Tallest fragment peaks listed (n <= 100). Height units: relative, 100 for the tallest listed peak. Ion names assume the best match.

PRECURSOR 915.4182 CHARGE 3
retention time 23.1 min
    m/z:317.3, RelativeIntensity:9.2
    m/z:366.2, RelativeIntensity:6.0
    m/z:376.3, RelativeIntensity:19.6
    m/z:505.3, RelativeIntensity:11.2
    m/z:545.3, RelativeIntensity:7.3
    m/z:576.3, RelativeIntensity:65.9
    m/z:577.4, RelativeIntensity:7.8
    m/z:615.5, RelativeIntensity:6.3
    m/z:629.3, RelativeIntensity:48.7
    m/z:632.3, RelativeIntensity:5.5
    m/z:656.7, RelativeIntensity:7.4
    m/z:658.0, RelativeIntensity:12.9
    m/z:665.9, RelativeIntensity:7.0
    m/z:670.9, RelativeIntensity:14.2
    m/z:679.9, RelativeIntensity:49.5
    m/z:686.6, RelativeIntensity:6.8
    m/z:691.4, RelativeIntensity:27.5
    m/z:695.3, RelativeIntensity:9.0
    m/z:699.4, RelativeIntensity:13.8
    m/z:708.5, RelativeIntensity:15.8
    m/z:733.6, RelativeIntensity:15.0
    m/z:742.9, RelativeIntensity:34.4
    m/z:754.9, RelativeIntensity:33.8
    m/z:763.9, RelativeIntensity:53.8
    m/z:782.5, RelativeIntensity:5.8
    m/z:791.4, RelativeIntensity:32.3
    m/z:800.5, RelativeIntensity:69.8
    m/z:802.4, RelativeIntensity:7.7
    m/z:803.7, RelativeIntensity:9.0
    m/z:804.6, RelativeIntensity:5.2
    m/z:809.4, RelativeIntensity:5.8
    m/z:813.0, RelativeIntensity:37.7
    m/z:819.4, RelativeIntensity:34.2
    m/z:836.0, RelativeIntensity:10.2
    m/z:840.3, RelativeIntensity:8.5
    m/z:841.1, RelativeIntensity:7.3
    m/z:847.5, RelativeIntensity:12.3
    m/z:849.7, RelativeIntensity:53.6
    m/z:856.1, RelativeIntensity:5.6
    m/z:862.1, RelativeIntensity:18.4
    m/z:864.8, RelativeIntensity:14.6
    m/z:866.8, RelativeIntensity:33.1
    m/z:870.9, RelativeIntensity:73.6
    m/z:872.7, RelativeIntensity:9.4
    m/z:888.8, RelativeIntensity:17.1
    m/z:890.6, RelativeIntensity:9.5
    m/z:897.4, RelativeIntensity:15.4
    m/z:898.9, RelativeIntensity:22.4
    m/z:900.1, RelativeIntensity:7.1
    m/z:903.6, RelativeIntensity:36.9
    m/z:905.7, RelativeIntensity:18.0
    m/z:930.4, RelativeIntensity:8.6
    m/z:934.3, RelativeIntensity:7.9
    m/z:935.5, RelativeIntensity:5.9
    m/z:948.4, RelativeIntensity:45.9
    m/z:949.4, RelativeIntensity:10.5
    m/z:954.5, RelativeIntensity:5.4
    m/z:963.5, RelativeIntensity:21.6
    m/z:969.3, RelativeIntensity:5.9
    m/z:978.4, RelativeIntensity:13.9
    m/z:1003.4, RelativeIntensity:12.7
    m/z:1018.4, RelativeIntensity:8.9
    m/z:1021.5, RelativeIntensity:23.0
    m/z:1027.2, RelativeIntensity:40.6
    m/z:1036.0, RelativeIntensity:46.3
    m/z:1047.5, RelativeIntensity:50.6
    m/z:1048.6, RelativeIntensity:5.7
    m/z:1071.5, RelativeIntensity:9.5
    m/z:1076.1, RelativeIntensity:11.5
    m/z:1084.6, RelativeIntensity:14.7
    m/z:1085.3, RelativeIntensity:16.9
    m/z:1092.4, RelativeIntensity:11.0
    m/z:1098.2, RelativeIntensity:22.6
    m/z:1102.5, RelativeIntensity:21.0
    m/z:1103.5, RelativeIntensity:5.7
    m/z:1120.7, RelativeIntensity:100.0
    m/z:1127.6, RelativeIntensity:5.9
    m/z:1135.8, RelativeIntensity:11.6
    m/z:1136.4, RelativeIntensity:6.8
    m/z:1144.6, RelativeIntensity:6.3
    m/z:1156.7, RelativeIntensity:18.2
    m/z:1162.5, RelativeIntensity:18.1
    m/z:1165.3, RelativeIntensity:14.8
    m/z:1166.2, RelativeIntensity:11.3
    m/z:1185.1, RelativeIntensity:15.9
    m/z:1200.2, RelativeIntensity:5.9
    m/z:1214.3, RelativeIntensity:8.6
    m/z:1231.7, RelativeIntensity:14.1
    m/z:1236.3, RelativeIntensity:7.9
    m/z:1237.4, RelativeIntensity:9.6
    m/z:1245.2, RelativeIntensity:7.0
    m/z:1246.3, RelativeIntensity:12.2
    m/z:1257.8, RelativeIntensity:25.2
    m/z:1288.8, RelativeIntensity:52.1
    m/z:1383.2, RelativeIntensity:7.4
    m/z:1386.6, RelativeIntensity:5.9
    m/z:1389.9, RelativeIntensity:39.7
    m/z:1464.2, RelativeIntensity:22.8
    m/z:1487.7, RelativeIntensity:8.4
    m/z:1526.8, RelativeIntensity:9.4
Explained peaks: 376.3 is y1+ +K[TMT6plex], 505.3 is y2+ +E, 576.3 is y3+ +A, 691.4 is y4+ +D, 819.4 is y5+ +Q, 948.4 is y6+ +E, 1047.5 is y7+ +V, 1162.5 is y8+ +D, 1386.6 is y10+ +GS[Phospho], 1487.7 is y11+ +T, 813.0 is y12++ +H, 545.3 is b3+ +[TMT6plex]-SPM, 632.3 is b4+ +S, 934.3 is b7+ +TNS, 1021.5 is b8+ +S, 629.3 is b10++ +VH, 679.9 is b11++ +T, 708.5 is b12++ +G, 898.9 is b15++ +S[Phospho]DV, 963.5 is b16++ +E, 1027.2 is b17++ +Q, 1085.3 is b18++ +D, 1120.7 is b19++ +A, 1185.1 is b20++ +E, 802.4 is y5-NH3+, 1144.6 is y8-H2O+, 1231.7 is y9-H3PO4+, 695.3 is y11-H3PO4++, 763.9 is y12-H3PO4++, 1003.4 is b8-H2O+, 1102.5 is b9-H2O+, 670.9 is b11-H2O++, 742.9 is b13-H3PO4++, 800.5 is b14-H3PO4++, 840.3 is b14-H2O++, 954.5 is b16-H2O++, 978.4 is b17-H3PO4++, 1018.4 is b17-H2O++, 1036.0 is b18-H3PO4++, 1076.1 is b18-H2O++, 1071.5 is b19-H3PO4++, 1136.4 is b20-H3PO4++, 849.7 is b14++ or b15-H3PO4++, 577.4 is y3+ iso1, 1048.6 is y7+ iso1
Call: [TMT6plex]-SPMSTNSSVHTGS[Phospho]DVEQDAEK[TMT6plex]
Confidence: more likely than not, 75%
Lower-ranked matches: [TMT6plex]-SPMSTNSSVHT[Phospho]GSDVEQDAEK[TMT6plex] (less likely, 25%)
Too few site-determining ions to place the modification firmly.
Protein: MYND-type zinc finger-containing chromatin reader ZMYND8 (ZMYND8, Q9ULU4) | Residues: 432-452 | Organism: Homo sapiens

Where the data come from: The material is from Homo sapiens. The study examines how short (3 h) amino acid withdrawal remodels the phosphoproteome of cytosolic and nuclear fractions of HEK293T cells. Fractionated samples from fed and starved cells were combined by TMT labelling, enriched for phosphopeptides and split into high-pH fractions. Sample details: strain: HEK293T; material: cells; extract: phosphopeptide enrichment (Fe-NTA); fraction: 6. Digest: trypsin. Instrument: Orbitrap Fusion Lumos, CID. Fragment tolerance: 0.5 m/z.